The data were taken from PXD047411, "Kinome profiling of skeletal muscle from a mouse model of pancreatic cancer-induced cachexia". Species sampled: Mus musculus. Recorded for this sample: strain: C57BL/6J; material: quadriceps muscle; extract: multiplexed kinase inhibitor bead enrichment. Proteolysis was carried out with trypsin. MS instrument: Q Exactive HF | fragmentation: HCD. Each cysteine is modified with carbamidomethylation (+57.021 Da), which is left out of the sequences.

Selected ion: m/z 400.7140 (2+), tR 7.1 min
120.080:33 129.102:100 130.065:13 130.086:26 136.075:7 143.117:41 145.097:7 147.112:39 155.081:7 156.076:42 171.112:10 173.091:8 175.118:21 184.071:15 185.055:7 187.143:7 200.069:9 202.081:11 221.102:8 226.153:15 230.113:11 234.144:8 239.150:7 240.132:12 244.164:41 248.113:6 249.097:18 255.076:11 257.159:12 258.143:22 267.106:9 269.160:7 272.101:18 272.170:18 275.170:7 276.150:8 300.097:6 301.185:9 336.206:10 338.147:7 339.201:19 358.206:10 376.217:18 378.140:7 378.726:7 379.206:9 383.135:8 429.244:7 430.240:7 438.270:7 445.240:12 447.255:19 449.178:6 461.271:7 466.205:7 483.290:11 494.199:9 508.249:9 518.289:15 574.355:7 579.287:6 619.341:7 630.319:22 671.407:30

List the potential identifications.
AVNASGPGK
Chance of being right: 98%
Alternatives: none found

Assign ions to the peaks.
{"129.10": "y1-H2O", "143.12": "a2", "147.11": "y1", "130.09": "y1-NH3", "630.32": "y7", "257.16": "a3", "445.24": "y5", "171.11": "b2", "358.21": "y4", "301.19": "y3", "579.29": "b7-H2O"}

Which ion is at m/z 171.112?
What appears at m/z 171.112 is b2, namely the first 2 residues (AV), charge 1+.

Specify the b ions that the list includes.
b2.